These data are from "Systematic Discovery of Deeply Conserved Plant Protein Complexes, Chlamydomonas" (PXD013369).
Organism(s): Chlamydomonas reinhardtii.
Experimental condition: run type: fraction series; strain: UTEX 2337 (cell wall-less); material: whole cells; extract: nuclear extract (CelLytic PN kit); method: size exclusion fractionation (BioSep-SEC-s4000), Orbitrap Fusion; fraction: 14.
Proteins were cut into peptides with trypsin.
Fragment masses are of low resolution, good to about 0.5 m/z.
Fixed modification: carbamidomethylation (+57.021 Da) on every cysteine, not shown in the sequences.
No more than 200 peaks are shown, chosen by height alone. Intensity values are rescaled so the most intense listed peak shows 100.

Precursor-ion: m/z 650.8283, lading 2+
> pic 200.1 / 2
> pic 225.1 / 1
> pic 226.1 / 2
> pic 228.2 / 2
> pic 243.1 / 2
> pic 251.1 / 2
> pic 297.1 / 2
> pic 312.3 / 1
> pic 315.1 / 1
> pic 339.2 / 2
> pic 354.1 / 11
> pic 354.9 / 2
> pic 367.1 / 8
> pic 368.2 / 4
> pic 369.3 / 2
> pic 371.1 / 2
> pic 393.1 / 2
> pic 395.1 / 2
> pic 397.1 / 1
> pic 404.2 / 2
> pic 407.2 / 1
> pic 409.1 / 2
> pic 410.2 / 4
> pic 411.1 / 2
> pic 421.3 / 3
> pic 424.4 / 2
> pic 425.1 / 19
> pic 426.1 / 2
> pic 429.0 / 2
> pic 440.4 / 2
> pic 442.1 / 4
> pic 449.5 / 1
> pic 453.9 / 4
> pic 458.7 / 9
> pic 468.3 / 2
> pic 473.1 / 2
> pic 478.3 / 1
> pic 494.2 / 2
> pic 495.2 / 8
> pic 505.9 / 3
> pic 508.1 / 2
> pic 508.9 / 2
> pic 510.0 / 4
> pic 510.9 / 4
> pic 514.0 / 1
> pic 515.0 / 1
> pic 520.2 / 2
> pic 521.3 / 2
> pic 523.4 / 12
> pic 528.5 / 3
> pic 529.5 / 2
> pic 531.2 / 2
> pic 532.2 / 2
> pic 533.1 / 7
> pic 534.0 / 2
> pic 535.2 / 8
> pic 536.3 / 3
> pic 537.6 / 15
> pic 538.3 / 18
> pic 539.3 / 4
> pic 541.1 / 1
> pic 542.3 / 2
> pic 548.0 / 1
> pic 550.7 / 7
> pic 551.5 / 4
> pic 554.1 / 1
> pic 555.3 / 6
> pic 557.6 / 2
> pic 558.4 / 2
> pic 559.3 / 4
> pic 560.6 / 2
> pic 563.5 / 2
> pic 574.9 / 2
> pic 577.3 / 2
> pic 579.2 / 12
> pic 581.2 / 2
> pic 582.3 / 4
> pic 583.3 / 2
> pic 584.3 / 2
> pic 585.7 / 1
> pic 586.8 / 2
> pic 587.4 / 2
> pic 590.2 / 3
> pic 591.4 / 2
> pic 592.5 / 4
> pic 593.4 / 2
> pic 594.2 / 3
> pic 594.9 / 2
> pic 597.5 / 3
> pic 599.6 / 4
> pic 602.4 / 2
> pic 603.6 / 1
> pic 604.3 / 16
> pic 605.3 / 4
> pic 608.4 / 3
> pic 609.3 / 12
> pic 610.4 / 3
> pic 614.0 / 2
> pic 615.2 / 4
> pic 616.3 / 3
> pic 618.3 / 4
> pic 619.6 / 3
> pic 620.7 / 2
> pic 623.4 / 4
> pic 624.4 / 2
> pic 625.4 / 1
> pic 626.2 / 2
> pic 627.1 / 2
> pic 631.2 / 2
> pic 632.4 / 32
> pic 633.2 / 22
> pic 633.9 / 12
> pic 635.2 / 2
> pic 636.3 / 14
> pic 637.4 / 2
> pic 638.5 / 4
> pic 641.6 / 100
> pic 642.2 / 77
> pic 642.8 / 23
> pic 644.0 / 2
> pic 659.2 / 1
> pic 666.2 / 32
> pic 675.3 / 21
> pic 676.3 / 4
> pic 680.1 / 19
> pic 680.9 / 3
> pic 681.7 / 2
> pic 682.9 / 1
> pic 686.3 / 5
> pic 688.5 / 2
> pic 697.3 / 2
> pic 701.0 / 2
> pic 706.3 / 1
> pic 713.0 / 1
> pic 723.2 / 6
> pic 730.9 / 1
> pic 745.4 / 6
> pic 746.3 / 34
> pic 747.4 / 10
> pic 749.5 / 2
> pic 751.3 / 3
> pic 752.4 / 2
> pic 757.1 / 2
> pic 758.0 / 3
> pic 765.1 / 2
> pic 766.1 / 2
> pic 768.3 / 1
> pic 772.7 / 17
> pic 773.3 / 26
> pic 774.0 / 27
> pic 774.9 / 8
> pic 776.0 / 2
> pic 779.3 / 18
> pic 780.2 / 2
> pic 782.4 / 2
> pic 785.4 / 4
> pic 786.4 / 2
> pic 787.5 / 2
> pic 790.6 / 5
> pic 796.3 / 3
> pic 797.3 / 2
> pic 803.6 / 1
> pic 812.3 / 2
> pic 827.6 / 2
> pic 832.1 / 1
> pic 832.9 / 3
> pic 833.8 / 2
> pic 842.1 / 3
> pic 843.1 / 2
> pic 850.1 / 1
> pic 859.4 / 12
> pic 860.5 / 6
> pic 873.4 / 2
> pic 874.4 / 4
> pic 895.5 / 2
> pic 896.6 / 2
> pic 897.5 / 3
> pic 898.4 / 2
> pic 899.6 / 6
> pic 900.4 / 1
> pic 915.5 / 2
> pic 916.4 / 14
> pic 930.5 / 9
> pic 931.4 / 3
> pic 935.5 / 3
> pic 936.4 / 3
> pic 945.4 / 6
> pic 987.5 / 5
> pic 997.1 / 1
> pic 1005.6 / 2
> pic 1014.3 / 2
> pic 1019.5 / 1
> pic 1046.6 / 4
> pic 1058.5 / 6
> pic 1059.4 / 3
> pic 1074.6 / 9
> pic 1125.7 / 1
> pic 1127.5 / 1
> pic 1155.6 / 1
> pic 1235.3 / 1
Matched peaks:
m/z 533.1: y_5
m/z 604.3: y_6 +A
m/z 675.3: y_7 +A
m/z 746.3: y_8 +A
m/z 859.4: y_9 +L
m/z 930.5: y_10 +A
m/z 1058.5: y_11 +Q
m/z 442.1: b_4
m/z 555.3: b_5 +L
m/z 626.2: b_6 +A
m/z 897.5: b_9 +AAE
m/z 200.1: y_2-H2O
m/z 354.1: b_3-NH3
m/z 425.1: b_4-NH3
m/z 538.3: b_5-NH3
m/z 609.3: b_6-NH3
m/z 751.3: b_8-NH3
m/z 641.6: precursor-H2O++
m/z 354.9: b_3-NH3 isotope
m/z 426.1: b_4-NH3 isotope
m/z 534.0: y_5 isotope
m/z 539.3: b_5-NH3 isotope
m/z 605.3: y_6 isotope
m/z 610.4: b_6-NH3 isotope
m/z 676.3: y_7 isotope
m/z 747.4: y_8 isotope
m/z 752.4: b_8-NH3 isotope
m/z 860.5: y_9 isotope
m/z 898.4: b_9 isotope
m/z 931.4: y_10 isotope
m/z 1059.4: y_11 isotope
Top candidate: QNQALAAAEDAAK - confident, 99%
Modifications: none | Molecular formula: C53H89N17O21 | Calculated monoisotopic mass: 1299.6419 Da | Bonds covered: 8 of 12 | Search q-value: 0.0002 | Neutral mass: 1299.642 Da | Stretches of unproven order: Q1-N2, D10-K13